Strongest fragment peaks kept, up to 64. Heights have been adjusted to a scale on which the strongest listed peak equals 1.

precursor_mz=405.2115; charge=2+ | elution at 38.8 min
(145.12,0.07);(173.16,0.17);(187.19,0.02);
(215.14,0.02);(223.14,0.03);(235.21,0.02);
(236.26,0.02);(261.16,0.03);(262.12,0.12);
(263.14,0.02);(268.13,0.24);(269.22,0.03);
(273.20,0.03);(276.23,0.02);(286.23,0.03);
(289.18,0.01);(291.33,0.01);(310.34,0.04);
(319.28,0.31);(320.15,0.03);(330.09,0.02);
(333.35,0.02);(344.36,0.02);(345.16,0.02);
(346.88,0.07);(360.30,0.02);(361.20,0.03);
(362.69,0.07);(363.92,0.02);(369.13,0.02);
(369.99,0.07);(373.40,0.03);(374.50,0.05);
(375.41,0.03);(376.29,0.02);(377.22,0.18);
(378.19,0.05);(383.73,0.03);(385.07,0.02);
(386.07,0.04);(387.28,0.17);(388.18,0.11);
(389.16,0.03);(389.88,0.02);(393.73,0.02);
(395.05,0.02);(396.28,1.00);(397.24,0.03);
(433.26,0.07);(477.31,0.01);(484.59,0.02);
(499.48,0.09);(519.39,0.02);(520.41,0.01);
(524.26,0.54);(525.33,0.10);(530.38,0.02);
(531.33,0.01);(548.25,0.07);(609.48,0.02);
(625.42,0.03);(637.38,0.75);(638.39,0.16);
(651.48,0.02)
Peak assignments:
| m/z | ion |
|---|---|
| 262.12 | y(2) |
| 377.22 | y(3) |
| 524.26 | y(4) |
| 637.38 | y(5) |
| 319.28 | y(5)^2+ |
| 173.16 | b(2) |
| 286.23 | b(3) |
| 433.26 | b(4) |
| 548.25 | b(5) |
| 268.13 | b(3)-H2O |
| 145.12 | a(2) |
| 396.28 | precursor-H2O^2+ |
| 378.19 | y(3) 13C |
| 525.33 | y(4) 13C |
| 638.39 | y(5) 13C |
Sequences that fit: {"ATLFDSR": "confident, 99%"}
Formula: C35H56N10O12; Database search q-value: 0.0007; Precursor neutral mass: 808.408 Da

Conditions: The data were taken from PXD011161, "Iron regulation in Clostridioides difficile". This one is from Clostridioides difficile 050-P50-2011. Proteins were cut into peptides with trypsin. Mass spectrometer: LTQ Orbitrap Elite. Fragmentation method: CID. Expect fragment mass errors of up to 0.5 m/z.